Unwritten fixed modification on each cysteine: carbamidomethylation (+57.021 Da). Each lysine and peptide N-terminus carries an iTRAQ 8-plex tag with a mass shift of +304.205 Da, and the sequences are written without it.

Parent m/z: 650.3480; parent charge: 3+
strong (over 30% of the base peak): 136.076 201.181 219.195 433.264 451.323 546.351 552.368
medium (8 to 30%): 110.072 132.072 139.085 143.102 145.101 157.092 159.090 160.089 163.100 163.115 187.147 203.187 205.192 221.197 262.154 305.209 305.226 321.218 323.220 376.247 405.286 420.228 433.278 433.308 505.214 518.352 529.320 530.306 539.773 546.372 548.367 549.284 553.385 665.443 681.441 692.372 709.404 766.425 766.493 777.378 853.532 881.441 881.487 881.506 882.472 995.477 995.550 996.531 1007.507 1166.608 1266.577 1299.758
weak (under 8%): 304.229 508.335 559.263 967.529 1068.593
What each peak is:
mz,ion
136.08,imm(Y)
305.21,cleaved tag
405.29,a1
433.28,b1
433.31,y1-18
451.32,y1
518.35,a2
529.32,b2-17
546.35,b2
552.37,y2
665.44,y3
681.44,a3
692.37,b3-17
709.40,b3
766.43,b4
766.49,y4
853.53,y5
881.49,b5
995.48,b6
1068.59,y7
1166.61,b8-17
1266.58,b9-18
Putative peptide: QLYGDNTSTITK 99%
Mods: only the fixed ones | Molecular formula: C71[13C]14H141N21[15N]2O28 | Mass error: -25.9 ppm | Backbone bonds with an ion: 11 of 11 | Order not fixed by the main ion series: none

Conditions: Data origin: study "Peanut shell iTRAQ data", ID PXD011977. This sample is of Arachis hypogaea origin. The sample: run type: fraction series; material: shell; extract: high-pH reversed-phase peptide fraction; itraq channels: mixed treatment conditions. The sample was digested using trypsin. Spectrometer: TripleTOF 5600.